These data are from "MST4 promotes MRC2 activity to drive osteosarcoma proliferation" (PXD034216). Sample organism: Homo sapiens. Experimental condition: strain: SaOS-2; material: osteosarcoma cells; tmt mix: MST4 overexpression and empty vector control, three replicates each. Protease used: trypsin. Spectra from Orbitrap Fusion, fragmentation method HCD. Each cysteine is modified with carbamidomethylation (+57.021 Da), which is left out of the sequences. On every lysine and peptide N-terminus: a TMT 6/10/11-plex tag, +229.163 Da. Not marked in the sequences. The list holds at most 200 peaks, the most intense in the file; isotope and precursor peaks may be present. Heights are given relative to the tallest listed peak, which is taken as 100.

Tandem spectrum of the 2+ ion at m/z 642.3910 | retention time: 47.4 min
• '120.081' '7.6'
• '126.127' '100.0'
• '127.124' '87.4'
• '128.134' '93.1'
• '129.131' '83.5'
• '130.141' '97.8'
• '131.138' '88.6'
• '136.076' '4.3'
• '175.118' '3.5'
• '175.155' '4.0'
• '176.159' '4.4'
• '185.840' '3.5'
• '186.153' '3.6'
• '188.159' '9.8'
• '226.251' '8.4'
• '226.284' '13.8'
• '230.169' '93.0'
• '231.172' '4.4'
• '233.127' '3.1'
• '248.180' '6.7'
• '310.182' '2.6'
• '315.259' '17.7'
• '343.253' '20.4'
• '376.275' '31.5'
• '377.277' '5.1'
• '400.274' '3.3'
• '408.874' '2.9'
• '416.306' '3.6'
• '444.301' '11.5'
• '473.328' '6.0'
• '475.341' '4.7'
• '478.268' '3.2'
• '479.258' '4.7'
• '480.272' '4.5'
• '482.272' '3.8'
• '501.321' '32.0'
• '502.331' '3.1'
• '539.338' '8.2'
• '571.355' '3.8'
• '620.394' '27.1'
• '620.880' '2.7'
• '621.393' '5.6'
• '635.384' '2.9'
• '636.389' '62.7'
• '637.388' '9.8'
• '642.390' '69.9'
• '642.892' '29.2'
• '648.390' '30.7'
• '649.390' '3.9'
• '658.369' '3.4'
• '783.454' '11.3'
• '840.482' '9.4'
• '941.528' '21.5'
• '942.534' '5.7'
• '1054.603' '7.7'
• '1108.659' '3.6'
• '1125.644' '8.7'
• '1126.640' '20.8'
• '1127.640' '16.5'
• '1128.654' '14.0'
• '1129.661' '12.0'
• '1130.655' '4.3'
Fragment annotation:
y1 +K: 376.275
y2 +Y: 539.338
y3 +P: 636.389
y4 +F: 783.454
y5 +G: 840.482
y6 +T: 941.528
b1 +L: 343.253
b2 +T: 444.301
b3 +G: 501.321
b4 +F: 648.390
a1: 315.259
a2: 416.306
a3: 473.328
a4: 620.394
parent++: 642.390
immonium F: 120.081
immonium Y: 136.076
tag ion: 230.169
reporter: 126.127
reporter: 127.124
reporter: 128.134
reporter: 129.131
reporter: 130.141
reporter: 131.138
tag ion 13C: 231.172
y1 13C: 377.277
a4 13C: 621.393
y3 13C: 637.388
parent++ 13C: 642.892
b4 13C: 649.390
y6 13C: 942.534
Peptide matches:
- LTGFPYK: confident
Modified residues: only the fixed ones | Molecular formula: C57[13C]8H100N10[15N]2O14 | Monoisotopic mass: 1282.7691 Da | Mass error: -1.3 ppm | Intensity explained: 85% | Backbone bonds with an ion: 6 of 6 | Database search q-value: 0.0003 | Source protein: Ribosome biogenesis protein BMS1 homolog (BMS1, Q14692) | Organism: Homo sapiens | Neutral mass: 1282.767 Da | Stretches of unproven order: none